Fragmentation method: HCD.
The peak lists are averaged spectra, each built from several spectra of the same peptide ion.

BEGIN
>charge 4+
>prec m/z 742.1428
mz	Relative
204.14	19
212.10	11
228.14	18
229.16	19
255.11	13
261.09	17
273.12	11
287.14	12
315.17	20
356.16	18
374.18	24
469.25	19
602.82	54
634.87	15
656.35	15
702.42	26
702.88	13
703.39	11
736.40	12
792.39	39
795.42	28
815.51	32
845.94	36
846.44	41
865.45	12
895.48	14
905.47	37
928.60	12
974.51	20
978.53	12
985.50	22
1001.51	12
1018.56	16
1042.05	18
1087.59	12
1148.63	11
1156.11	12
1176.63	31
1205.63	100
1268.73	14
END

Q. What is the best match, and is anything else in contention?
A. AGVSNLLDILSAVTGQSIPELEKQFEGK plus a sodium ion in place of a proton (+21.982 Da), site not determined - 0.99

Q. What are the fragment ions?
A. 204.14: y2, 228.14: b3, 255.11: internal GQS-H2O, 273.12: internal GQS, 287.14: internal TGQ, 315.17: b4, 374.18: internal TGQS, 602.82: y10²⁺, 702.88: y12²⁺, 703.39: y12²⁺ isotope, 736.40: y6, 792.39: b8, 795.42: y14²⁺, 845.94: y15²⁺, 846.44: y15²⁺ isotope, 865.45: y7, 895.48: y16²⁺, 905.47: b9, 974.51: y18²⁺, 978.53: y8, 1018.56: b10, 1087.59: y20²⁺, 1148.63: a12, 1156.11: y21²⁺, 1176.63: b12

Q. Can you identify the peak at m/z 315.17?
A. Ion: b4. m/z: 315.17. Corresponds to the first 4 residues (AGVS), charge 1+.